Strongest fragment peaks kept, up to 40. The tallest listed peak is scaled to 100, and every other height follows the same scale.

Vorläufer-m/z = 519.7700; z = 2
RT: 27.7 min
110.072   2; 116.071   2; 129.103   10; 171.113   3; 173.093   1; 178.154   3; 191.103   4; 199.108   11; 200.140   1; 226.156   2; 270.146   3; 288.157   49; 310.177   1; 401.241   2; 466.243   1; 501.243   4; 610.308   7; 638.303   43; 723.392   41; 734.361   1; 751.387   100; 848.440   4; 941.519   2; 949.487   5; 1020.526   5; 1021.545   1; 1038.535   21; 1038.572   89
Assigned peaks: 191.10 [y2], 288.16 [y3], 401.24 [y4], 501.24 [b4], 638.30 [b5], 751.39 [b6], 848.44 [b7], 949.49 [b8], 173.09 [y2-H2O], 270.15 [y3-H2O], 734.36 [b6-NH3], 466.24 [b8-H2O^2+], 610.31 [a5], 723.39 [a6], 1038.54 [prec], 171.11 [internal-PT-CO], 199.11 [internal-PT], 110.07 [immonium H]
Likeliest peptide: RESQHIPTA [99%]
Modified residues: none
Theoretical neutral mass: 1037.5254 Da
Mass error: +0.0 ppm
Bonds covered: 5 of 8
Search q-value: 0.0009
Taxon: Homo sapiens
Measured neutral mass: 1037.525 Da

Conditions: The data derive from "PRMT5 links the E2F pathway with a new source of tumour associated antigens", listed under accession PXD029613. Sample species: Homo sapiens. Keep in mind that nobody digested this sample with a protease before measuring it. Acquisition was done on Orbitrap Fusion Lumos.